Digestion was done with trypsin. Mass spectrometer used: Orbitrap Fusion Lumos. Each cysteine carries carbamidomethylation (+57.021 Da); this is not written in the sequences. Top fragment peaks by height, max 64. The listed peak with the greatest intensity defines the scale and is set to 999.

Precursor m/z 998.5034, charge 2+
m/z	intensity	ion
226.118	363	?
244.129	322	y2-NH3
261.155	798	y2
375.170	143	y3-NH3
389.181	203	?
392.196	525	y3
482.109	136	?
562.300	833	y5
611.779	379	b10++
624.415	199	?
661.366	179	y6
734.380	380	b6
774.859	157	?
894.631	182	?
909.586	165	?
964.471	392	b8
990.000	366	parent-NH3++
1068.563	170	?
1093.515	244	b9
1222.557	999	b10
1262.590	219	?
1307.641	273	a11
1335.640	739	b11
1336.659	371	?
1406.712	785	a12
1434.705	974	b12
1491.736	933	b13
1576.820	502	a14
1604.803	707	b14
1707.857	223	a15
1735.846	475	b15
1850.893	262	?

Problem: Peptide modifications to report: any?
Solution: The answer is no.

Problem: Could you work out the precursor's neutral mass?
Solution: Neutral mass = 2 × (m/z − 1.00728) = 1994.992 Da.

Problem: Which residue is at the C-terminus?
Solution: It is lysine (K).

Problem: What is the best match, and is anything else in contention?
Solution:
- FRSETITEEELVGLMNK (near certain, 99%)

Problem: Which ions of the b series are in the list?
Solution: b6, b8, b9, b10, b11, b12, b13, b14 and b15.